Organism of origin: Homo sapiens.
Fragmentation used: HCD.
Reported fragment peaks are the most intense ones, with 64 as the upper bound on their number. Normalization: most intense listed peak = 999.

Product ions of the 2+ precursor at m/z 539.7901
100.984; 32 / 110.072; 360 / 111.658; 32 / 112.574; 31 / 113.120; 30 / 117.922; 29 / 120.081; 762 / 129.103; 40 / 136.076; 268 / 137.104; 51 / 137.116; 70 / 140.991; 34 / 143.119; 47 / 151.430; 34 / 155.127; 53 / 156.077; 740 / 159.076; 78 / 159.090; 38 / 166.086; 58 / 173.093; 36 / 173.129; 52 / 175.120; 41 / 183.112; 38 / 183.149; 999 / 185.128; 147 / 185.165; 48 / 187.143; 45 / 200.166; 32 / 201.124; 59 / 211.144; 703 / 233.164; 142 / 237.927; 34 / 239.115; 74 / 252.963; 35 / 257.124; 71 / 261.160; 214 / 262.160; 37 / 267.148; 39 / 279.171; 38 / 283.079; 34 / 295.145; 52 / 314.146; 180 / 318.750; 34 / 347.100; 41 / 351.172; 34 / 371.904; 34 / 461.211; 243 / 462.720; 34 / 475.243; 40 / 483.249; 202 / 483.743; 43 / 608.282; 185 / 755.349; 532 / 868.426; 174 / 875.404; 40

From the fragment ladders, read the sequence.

The precursor's neutral mass is 1077.566 Da, given m/z 539.7901 and charge 2+.

y ions: C-terminus first, starting mass water plus a proton (19.018):
y1 156.077: +137.059 = H
y2 257.124: +101.047 = T
y3 314.146: +57.022 = G
y4 461.211: +147.065 = F
y5 608.282: +147.071 = F
y6 755.349: +147.067 = F
y7 868.426: +113.077 = L/I
Mass difference, last y ion to MH+: 210.15 = tentatively L/I + P, order unknown

Result: (210.15 Da)LFFFGTH, incomplete where a mass is shown. Any L could be I.

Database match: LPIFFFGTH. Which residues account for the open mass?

210.15 Da is LP, whose residues add up to 210.137.
Calculated mass 1077.565 Da; observed 1077.566 Da.

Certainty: confident
Fragment assignments: 183.149 is a2; 120.081 is imm F; 156.077 is y1; 211.144 is b2; 755.349 is y6; 110.072 is imm H; 461.211 is y4; 261.160 is internal IF; 483.249 is y8(2+); 608.282 is y5; 314.146 is y3; 868.426 is y7; 233.164 is internal IF-CO; 159.076 is internal GT; 239.115 is y2-H2O; 257.124 is y2; 295.145 is internal FF; 267.148 is internal FF-CO